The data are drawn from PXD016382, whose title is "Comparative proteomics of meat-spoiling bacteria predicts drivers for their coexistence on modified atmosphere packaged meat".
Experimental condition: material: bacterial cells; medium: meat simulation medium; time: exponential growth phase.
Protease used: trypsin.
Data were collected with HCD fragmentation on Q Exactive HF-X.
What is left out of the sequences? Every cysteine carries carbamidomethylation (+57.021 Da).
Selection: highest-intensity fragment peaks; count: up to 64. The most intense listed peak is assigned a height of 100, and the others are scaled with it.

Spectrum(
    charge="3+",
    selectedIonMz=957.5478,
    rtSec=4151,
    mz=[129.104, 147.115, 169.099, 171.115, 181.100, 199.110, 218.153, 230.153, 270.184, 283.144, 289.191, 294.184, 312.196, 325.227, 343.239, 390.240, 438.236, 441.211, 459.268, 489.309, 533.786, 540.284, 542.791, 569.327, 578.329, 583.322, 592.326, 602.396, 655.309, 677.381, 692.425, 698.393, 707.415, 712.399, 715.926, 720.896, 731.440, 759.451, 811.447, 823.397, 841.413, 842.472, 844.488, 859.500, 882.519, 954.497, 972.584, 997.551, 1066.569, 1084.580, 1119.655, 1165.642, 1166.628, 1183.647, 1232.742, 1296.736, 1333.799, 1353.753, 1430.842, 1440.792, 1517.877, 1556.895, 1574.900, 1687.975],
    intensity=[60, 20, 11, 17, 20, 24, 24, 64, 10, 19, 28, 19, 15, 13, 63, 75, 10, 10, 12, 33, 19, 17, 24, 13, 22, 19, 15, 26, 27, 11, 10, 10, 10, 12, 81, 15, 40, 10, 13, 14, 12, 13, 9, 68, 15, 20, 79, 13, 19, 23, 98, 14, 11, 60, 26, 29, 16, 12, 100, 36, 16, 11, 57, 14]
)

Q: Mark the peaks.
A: 147.115: y1; 218.153: y2; 289.191: y3; 390.240: y4; 489.309: y5; 602.396: y6; 731.440: y7; 859.500: y8; 972.584: y9; 1119.655: y10; 1232.742: y11; 1333.799: y12; 1430.842: y13; 715.926: y13^2; 1517.877: y14; 1574.900: y15; 1687.975: y16; 844.488: y16^2; 230.153: b2; 343.239: b3; 882.519: b9; 997.551: b10; 1084.580: b11; 542.791: b11^2; 1183.647: b12; 592.326: b12^2; 1296.736: b13; 1353.753: b14; 677.381: b14^2; 1440.792: b15; 720.896: b15^2; 129.104: y1-18; 842.472: y8-17; 707.415: y13-17^2; 1556.895: y15-18; 325.227: b3-18; 1066.569: b11-18; 533.786: b11-18^2; 1165.642: b12-18; 1166.628: b12-17; 583.322: b12-18^2; 169.099: int. PA; 171.115: int. AV; 181.100: int. PT-18; 199.110: int. PT; 270.184: int. VIG; 283.144: int. PAN; 294.184: int. PTL-18; 312.196: int. PTL; 441.211: int. PANSA; 459.268: int. PTLF; 540.284: int. PANSAV

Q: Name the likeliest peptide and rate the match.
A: {"TKIPANSAVDSVIGSPTLFLQELVTAAK": "99%"}

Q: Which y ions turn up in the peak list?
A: y1, y2, y3, y4, y5, y6, y7, y8, y9, y10, y11, y12, y13, y14, y15 and y16.